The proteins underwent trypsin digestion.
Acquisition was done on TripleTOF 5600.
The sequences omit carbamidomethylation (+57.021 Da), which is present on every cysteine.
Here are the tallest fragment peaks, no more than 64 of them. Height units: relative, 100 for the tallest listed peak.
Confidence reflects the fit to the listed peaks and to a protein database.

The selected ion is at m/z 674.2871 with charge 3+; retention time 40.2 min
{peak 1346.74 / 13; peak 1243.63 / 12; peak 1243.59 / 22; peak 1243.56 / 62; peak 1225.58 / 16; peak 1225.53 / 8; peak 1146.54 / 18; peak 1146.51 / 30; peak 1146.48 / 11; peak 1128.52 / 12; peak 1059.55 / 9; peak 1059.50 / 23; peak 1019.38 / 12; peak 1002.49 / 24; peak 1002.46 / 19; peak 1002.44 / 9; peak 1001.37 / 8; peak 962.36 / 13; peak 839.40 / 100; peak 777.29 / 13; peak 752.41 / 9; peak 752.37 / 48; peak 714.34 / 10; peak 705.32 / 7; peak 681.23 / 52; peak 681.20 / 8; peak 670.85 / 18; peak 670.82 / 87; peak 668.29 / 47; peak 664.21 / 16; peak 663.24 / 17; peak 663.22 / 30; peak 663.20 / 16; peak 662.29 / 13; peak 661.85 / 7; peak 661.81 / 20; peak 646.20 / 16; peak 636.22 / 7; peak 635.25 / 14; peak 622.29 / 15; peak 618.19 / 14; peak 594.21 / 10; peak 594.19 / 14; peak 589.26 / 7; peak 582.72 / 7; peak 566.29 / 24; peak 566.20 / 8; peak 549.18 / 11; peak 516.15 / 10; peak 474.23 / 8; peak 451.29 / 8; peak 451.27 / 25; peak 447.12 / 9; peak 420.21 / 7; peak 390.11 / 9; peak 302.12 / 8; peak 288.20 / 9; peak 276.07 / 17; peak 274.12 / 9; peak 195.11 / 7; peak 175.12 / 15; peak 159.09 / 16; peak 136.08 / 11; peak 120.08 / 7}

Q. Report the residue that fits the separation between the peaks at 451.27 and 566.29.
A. A difference of 115.02 is observed; it matches aspartate (D), residue mass 115.03.

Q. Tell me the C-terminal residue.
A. R, that is, arginine.

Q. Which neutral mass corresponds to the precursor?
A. Computed: 2019.839 Da. Method: (m/z − 1.00728) × 3.

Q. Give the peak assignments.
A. 175.12 is y1 | 288.20 is y2 | 451.27 is y3 | 566.29 is y4 | 752.37 is y5 | 839.40 is y6 | 420.21 is y6++ | 1002.46 is y7 | 1059.50 is y8 | 1146.51 is y9 | 1243.56 is y10 | 622.29 is y10++ | 670.82 is y11++ | 714.34 is y12++ | 276.07 is b2 | 390.11 is b3 | 447.12 is b4 | 594.19 is b5 | 681.23 is b6 | 962.36 is b9 | 1019.38 is b10 | 1128.52 is y9-H2O | 1225.58 is y10-H2O | 661.81 is y11-H2O++ | 705.32 is y12-H2O++ | 663.22 is b6-H2O | 664.21 is b6-NH3 | 1001.37 is b10-H2O | 566.20 is a5 | 668.29 is precursor-H2O+++ | 195.11 is internal-PP | 274.12 is internal-SW | 589.26 is internal-PPSGYS | 120.08 is imm F | 136.08 is imm Y | 159.09 is imm W

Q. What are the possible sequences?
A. CDNGFSPPSGYSWDYLR
Confidence: 99%

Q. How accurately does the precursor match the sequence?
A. Computed m/z 674.2880, giving -1.3 ppm error.

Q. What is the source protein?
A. Complement factor H (Cfh, P06909), residues 357 to 373; the same sequence is also encoded elsewhere (other genes: 1).

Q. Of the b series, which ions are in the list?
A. b2, b3, b4, b5, b6, b9 and b10.

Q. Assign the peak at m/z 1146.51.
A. m/z 1146.51 is due to y9, that is, the last 9 residues (SGYSWDYLR), charge 1+.